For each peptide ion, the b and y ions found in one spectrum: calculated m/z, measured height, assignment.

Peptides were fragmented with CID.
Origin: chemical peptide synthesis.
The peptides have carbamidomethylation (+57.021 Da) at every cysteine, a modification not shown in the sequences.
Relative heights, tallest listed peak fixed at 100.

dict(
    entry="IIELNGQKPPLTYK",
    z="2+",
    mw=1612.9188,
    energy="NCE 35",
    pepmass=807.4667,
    mz_values=[227.175,310.176,356.218,411.224,448.764,469.302,497.290,516.298,524.308,573.319,583.345,602.358,621.361,629.861,640.366,694.383,718.413,734.414,750.925,768.425,846.508,896.520,974.567,993.573,1031.588,1090.625,1145.631,1203.710,1258.715,1304.757,1387.758,1467.821,1500.842],
    intensity_values=[1,5,8,9,1,5,1,1,4,7,4,1,12,22,3,31,100,6,24,9,16,16,3,3,26,1,23,14,8,10,8,6,1],
    annotation=["b2","y2","b3","y3","b8++","b4","b9++","y9++","y4","y10++","b5","b11++","y5","y11++","b6","y12++","y6","b13++","y13++","b7","y7","b8","y8","b9","y9","b10","y10","b11","y11","b12","y12","b13","y13"]
)

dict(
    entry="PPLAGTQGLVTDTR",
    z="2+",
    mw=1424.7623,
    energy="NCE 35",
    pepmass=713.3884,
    mz_values=[276.167,308.197,379.234,381.211,391.194,436.255,445.241,492.241,524.275,537.303,591.310,616.336,664.862,665.362,704.394,722.383,761.415,835.467,889.474,934.536,990.521,1035.583,1047.543,1118.580,1150.610,1231.664,1251.658,1328.717],
    intensity_values=[50,8,12,1,4,4,1,17,1,4,14,4,82,82,100,3,35,9,15,13,15,5,39,42,83,13,3,9],
    annotation=["y2","b3","b4","y7++","y3","b5","y8++","y4","y10++","b6","y5","y12++","y13++","b7","y6","b8","y7","b9","y8","b10","y9","b11","y10","y11","b12","y12","b13","y13"]
)

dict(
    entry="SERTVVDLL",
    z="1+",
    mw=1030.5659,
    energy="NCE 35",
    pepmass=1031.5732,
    mz_values=[373.183,474.231,558.350,573.299,659.397,672.367,787.394,815.499,900.479,944.541],
    intensity_values=[2,2,1,5,1,3,100,9,84,1],
    annotation=["b3","b4","y5","b5","y6","b6","b7","y7","b8","y8"]
)

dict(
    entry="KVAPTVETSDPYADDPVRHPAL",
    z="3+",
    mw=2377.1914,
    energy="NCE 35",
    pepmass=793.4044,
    mz_values=[297.180,299.208,300.192,346.714,395.240,437.251,452.754,497.308,510.267,563.293,593.352,596.377,627.317,675.844,680.343,725.419,733.357,826.467,827.397,843.896,891.918,893.431,904.500,913.499,941.453,971.481,991.976,1019.527,1028.526,1040.011,1040.503,1076.021,1090.564,1125.556,1125.579,1253.627,1350.680,1359.679,1474.706,1589.733],
    intensity_values=[2,5,10,2,14,2,8,2,2,3,5,6,13,73,27,4,12,1,14,15,11,1,10,1,4,8,6,10,24,100,100,31,3,28,28,2,8,1,3,6],
    annotation=["y5++","b3","y3","y6++","y7++","y4","y8++","b5","y9++","b11++","y5","b6","y11++","y12++","b13++","b7","y13++","b8","y15++","b16++","y16++","b17++","y8","b9","y17++","b18++","y18++","y9","b10","b19++","y19++","y20++","y10","y21++","b11","y11","y12","b13","b14","b15"]
)